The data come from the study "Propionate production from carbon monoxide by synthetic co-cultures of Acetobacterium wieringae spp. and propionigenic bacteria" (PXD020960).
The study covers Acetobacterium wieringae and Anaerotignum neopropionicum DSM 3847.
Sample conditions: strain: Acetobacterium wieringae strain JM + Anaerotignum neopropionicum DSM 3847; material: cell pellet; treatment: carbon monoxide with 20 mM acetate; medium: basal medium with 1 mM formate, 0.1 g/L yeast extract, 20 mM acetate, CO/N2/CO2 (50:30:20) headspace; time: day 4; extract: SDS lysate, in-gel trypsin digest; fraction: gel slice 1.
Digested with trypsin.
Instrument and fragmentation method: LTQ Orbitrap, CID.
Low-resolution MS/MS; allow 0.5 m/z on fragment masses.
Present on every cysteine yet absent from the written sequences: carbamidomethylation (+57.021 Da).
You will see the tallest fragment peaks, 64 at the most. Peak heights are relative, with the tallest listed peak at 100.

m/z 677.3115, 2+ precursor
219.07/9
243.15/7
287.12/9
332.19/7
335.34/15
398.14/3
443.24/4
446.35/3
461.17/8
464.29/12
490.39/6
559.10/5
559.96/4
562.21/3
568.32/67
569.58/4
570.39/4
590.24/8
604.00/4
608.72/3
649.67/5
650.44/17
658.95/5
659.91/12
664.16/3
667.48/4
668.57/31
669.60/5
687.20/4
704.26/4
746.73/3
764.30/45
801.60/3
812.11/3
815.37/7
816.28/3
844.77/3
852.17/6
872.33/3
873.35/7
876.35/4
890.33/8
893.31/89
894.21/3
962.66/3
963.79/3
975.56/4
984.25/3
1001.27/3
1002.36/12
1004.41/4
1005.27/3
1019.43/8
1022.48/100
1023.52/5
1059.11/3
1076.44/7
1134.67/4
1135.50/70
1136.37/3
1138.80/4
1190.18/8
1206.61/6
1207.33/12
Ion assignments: 335.34 -> y3; 464.29 -> y4; 650.44 -> y5; 764.30 -> y6; 893.31 -> y7; 1022.48 -> y8; 1135.50 -> y9; 568.32 -> y9²⁺; 1206.61 -> y10; 219.07 -> b2; 332.19 -> b3; 461.17 -> b4; 590.24 -> b5; 704.26 -> b6; 890.33 -> b7; 1019.43 -> b8; 1076.44 -> b9; 1207.33 -> b10; 876.35 -> y7-NH3; 1004.41 -> y8-H2O; 443.24 -> b4-H2O; 687.20 -> b6-NH3; 872.33 -> b7-H2O; 873.35 -> b7-NH3; 1002.36 -> b8-NH3; 668.57 -> p-H2O²⁺; 894.21 -> y7+i; 1005.27 -> y8-H2O+i; 1023.52 -> y8+i; 1136.37 -> y9+i
First choice: FALEENWEGMK
Probability correct: 0.99
Mods: none; Chemical formula: C61H88N14O19S; Explained intensity: 80%; Precursor neutral mass: 1352.608 Da; Order not fixed by the main ion series: none